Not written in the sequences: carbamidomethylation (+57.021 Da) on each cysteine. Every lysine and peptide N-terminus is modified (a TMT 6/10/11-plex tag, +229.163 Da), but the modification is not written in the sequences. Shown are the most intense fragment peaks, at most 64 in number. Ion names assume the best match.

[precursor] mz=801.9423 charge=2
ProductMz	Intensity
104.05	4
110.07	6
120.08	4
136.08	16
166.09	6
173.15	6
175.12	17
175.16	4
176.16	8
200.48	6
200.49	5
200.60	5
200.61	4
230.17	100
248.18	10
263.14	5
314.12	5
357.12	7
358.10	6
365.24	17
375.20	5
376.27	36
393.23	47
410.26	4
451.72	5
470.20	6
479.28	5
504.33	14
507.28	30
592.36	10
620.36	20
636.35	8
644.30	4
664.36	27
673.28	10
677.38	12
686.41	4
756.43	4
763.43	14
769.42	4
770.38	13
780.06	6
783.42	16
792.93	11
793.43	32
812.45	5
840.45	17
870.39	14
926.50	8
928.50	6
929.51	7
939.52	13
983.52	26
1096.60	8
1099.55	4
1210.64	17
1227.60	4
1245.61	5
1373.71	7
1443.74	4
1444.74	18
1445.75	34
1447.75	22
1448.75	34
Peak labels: 376.27: y1 +K, 504.33: y2 +Q, 664.36: y3 +C, 763.43: y4 +V, 926.50: y5 +Y, 983.52: y6 +G, 1096.60: y7 +L, 1210.64: y8 +N, 393.23: b1 +Y, 507.28: b2 +N, 620.36: b3 +L, 677.38: b4 +G, 840.45: b5 +Y, 939.52: b6 +V, 1099.55: b7 +C, 1227.60: b8 +Q, 365.24: a1, 479.28: a2, 592.36: a3, 812.45: a5, 792.93: p-18^2+, 793.43: p-17^2+, 263.14: internal-YV, 136.08: Y immonium, 230.17: tag ion
Potential peptides:
#1 YNLGYVCQK	0.99
Modifications: only the fixed ones
Theoretical neutral mass: 1601.8641 Da
Precursor error: +3.7 ppm
Matched intensity: 59%
Bonds covered: 8 of 8
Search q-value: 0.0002
Stretches of unproven order: none

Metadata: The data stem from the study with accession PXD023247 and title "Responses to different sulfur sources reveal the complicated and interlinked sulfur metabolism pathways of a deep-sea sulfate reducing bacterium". This sample is of Oceanidesulfovibrio marinus origin. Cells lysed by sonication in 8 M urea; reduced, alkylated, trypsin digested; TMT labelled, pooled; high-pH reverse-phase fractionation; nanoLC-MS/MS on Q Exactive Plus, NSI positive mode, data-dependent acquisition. Sample details: run type: fraction series; strain: CS1; material: cells. The enzyme used for digestion was trypsin. The instrument was Q Exactive Plus, and the fragmentation method was HCD.